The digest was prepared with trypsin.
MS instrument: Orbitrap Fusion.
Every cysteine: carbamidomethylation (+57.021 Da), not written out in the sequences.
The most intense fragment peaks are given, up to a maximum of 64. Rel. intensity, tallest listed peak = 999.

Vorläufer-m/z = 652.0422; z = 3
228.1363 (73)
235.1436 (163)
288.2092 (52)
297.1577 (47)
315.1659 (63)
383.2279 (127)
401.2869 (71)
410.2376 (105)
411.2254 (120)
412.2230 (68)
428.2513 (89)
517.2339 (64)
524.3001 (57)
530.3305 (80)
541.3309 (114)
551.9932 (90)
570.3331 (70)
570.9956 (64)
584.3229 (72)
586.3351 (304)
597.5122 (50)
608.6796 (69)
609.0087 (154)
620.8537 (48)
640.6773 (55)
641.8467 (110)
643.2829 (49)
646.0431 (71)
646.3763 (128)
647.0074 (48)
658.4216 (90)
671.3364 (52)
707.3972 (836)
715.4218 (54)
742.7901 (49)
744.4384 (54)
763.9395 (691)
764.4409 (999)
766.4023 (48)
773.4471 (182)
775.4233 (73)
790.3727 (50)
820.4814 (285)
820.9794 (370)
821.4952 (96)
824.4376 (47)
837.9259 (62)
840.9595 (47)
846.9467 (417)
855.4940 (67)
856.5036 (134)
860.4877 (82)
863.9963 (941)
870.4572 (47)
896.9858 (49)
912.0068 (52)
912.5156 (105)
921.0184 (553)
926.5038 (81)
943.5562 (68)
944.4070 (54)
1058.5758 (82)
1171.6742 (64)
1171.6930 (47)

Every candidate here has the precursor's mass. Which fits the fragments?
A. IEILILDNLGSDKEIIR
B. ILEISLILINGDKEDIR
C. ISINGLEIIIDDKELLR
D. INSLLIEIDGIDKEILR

INSLLIEIDGIDKEILR, option D. Totals of matched b and y ions: 7 for A, 1 for B, 8 for C and 17 for D.

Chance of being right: 0.99
Assignments:
228.1363: b2
297.1577: b3-18
315.1659: b3
401.2869: y3
410.2376: b4-18
411.2254: b4-17
428.2513: b4
524.3001: b5-17
530.3305: y4
541.3309: b5
586.3351: y10^2+
641.8467: y11-18^2+
646.0431: p-18^3+
646.3763: p-17^3+
658.4216: y5
707.3972: y12^2+
763.9395: y13^2+
764.4409: y13^2+ M+1
773.4471: y6
820.4814: y14^2+
820.9794: y14^2+ M+1
855.4940: y15-17^2+
863.9963: y15^2+
912.0068: y16-18^2+
912.5156: y16-17^2+
921.0184: y16^2+
943.5562: y8
1058.5758: y9
1171.6742: y10